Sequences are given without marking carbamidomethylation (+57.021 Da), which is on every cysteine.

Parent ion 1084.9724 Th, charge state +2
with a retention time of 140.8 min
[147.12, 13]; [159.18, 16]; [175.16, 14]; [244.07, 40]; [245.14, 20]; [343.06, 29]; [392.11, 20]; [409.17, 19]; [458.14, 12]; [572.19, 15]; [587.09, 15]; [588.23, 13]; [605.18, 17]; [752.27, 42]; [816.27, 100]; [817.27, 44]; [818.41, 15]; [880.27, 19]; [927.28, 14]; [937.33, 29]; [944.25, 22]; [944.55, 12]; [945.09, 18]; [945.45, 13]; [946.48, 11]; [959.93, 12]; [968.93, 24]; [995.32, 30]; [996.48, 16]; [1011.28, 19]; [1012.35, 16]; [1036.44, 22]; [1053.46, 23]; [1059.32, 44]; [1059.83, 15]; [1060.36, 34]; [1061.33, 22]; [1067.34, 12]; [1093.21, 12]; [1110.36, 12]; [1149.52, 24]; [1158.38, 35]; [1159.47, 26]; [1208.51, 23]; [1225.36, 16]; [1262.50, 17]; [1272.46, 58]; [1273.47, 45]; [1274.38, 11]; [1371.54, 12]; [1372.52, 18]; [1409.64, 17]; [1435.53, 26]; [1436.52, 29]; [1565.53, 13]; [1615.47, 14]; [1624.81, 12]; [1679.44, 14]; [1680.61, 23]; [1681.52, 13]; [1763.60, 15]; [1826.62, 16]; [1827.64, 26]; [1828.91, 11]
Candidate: WGVFDEYNVDQPFYM[+15.9949]SR
Reliability: firm, 99%
Alternatives: -
Modifications: oxidation on M15
Chemical formula: C100H133N23O30S
Calculated monoisotopic mass: 2167.9309 Da
Bond coverage: 12 of 16
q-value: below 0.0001
Protein: Calcium-activated chloride channel regulator 3A-1 (Clca3a1, Q9QX15)
Position in protein: 162-178
Observed mass: 2167.930 Da
What each peak is: [(175.16, "y(1)"), (244.07, "b(2)"), (343.06, "b(3)"), (392.11, "y(3)-NH3"), (409.17, "y(3)"), (572.19, "y(4)"), (587.09, "b(5)-H2O"), (605.18, "b(5)"), (816.27, "y(6)"), (817.27, "y(6) isotope"), (880.27, "b(7)-NH3"), (927.28, "y(7)-NH3"), (944.25, "y(7)"), (1011.28, "b(8)"), (1059.32, "y(8)"), (1110.36, "b(9)"), (1158.38, "y(9)"), (1159.47, "y(9) isotope"), (1225.36, "b(10)"), (1272.46, "y(10)"), (1273.47, "y(10) isotope"), (1435.53, "y(11)"), (1436.52, "y(11) isotope"), (1826.62, "y(14)")]

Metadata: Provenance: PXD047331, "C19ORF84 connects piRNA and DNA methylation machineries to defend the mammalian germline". Sample source (organism): Mus musculus. Digestion: trypsin. How were the spectra acquired? On Orbitrap Fusion Lumos, using HCD. Fragments were measured at unit resolution, so match them within 0.5 m/z.